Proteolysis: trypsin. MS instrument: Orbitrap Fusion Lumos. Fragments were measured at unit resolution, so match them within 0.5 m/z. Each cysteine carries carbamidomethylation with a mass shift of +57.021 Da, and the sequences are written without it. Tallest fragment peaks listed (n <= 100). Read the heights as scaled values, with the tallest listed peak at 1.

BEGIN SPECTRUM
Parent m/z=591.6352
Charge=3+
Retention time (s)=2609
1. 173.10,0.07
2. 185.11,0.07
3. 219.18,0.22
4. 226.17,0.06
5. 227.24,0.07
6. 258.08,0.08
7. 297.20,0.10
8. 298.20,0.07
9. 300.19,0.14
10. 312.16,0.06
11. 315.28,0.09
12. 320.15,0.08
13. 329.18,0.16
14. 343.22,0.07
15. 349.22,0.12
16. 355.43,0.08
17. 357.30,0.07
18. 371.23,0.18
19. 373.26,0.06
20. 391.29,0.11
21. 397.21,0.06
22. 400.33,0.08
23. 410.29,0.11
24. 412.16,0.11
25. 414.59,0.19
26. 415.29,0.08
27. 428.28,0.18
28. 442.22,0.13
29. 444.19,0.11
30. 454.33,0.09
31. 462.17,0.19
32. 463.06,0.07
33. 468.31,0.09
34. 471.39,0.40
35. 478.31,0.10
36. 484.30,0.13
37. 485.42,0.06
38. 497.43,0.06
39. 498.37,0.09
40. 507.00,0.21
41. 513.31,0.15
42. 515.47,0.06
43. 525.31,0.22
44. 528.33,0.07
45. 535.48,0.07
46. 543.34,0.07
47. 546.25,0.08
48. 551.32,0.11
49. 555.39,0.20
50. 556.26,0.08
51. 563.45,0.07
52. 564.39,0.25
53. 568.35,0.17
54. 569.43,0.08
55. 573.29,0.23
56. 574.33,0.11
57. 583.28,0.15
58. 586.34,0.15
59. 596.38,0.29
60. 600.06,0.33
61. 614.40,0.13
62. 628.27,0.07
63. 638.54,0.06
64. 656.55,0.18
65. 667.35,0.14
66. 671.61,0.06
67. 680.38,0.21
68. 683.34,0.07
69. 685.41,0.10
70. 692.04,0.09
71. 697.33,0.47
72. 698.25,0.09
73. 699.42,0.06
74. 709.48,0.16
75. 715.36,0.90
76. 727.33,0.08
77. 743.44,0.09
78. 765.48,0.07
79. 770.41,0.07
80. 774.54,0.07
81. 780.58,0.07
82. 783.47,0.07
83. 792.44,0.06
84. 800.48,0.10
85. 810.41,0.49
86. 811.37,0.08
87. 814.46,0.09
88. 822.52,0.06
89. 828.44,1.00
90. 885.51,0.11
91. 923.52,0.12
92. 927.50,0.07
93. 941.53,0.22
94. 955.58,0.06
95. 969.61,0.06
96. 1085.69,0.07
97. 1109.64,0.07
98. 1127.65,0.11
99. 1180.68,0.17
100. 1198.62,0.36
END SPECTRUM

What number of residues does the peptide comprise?
Length: 18 residues.

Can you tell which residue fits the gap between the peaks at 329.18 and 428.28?
Gap: 99.10 | Match: valine (V) | Residue mass: 99.07

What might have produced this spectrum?
QAEVGTEIIADAIAATAE - 99%

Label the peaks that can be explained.
* 828.44 = b(8)
* 715.36 = b(7)
* 810.41 = b(8)-H2O
* 697.33 = b(7)-H2O
* 471.39 = b(9)²⁺
* 1198.62 = b(12)
* 600.06 = b(12)²⁺
* 564.39 = b(11)²⁺
* 941.53 = b(9)
* 219.18 = y(2)
* 507.00 = b(10)²⁺
* 555.39 = b(11)-H2O²⁺
* 462.17 = y(5)
* 656.55 = b(13)²⁺
* 428.28 = b(4)
* 568.35 = b(6)-H2O
* 329.18 = b(3)
* 586.34 = b(6)
* 923.52 = b(9)-H2O
* 1127.65 = b(11)
* 391.29 = y(4)
* 444.19 = y(5)-H2O
* 410.29 = b(4)-H2O
* 800.48 = a(8)
* 698.25 = b(7)-H2O+i
* 692.04 = b(14)²⁺
* 569.43 = b(6)-H2O+i
* 320.15 = y(3)
* 1109.64 = b(11)-H2O
* 927.50 = y(10)-H2O
* 628.27 = y(7)-H2O
* 463.06 = y(5)+i
* 312.16 = b(3)-NH3
* 373.26 = y(4)-H2O

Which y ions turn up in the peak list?
y2, y3, y4 and y5.